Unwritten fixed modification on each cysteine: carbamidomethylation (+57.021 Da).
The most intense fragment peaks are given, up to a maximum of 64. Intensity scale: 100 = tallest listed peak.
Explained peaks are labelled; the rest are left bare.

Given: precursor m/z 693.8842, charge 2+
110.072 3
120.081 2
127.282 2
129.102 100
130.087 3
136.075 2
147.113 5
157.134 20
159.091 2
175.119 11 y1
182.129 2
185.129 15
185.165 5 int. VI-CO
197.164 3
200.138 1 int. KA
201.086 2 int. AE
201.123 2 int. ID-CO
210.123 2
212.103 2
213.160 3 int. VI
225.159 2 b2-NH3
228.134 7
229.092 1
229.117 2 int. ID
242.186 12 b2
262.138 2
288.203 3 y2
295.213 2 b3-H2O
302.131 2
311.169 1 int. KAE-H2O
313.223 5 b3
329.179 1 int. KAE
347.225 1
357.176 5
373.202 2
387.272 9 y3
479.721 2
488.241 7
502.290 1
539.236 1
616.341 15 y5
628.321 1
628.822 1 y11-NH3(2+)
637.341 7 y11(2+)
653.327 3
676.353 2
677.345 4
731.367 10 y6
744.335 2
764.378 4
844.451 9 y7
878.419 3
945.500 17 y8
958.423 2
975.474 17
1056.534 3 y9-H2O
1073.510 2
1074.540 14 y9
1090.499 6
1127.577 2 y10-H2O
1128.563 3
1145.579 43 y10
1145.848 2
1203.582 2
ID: LKAETIDNDVIR (99%)
Modifications: none; Chemical formula: C59H103N17O21; Calculated monoisotopic mass: 1385.7514 Da; Protein match: Fragile X mental retardation syndrome (EmuJ_000853200, A0A068Y817); Location: 223-234; Taxon: Echinococcus multilocularis
Another precursor seems to contribute: AIIDPNSSNESLK/2 at m/z 694.35, with y1 147.11, b2 185.13, y6 677.35, y7 764.38, y8 878.42, y9 975.47, y10 1090.50, y11 1203.58

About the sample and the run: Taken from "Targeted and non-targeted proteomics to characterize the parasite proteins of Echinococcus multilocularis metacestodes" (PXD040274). Sampled organism(s): Echinococcus multilocularis. Sample conditions: material: metacestode vesicle tissue; method: nanoLC C18, Q Exactive, data-dependent label-free. Proteins were digested with trypsin. Ion dissociation was performed by HCD.